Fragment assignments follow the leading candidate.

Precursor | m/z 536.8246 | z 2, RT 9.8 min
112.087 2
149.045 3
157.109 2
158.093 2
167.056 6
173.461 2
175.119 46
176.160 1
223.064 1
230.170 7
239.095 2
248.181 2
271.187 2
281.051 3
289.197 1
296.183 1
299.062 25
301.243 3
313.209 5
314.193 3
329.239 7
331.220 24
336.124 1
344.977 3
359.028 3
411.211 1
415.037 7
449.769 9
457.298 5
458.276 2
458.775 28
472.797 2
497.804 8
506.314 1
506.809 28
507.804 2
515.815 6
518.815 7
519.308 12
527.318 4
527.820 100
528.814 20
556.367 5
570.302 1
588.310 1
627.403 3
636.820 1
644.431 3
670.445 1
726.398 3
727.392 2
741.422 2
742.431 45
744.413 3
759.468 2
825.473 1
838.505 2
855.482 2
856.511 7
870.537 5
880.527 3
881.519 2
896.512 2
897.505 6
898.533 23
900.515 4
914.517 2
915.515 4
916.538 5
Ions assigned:
ion	m/z
y1	175.119
y2	331.220
y6	744.413
b1	329.239
b2	457.298
b3	556.367
b4	627.403
b5	742.431
b6	898.533
b6²⁺	449.769
y1-H2O	157.109
y1-NH3	158.093
y2-H2O	313.209
y2-NH3	314.193
y6-H2O	726.398
y6-NH3	727.392
b6-H2O	880.527
a1	301.243
a6	870.537
parent-H2O²⁺	527.820
imm R-NH3	112.087
tag ion	230.170
Candidate peptides:
- (+229.16)-VQVADRR - 0.99
Elemental formula: C42[13C]4H82N15[15N]O13
Calculated monoisotopic mass: 1071.6352 Da
Intensity explained: 57%
Bonds covered: 6 of 6
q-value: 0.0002
Protein match: Phosphoacetylglucosamine mutase (PGM3, O95394)
Neutral mass: 1071.635 Da

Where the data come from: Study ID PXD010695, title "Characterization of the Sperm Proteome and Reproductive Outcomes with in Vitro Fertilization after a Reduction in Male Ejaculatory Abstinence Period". The sample was prepared from Homo sapiens. Sample details: material: sperm from semen; clinical group: normal. Peptides were generated by digestion with trypsin. Instrument used: Orbitrap Fusion. Fragmentation used: HCD.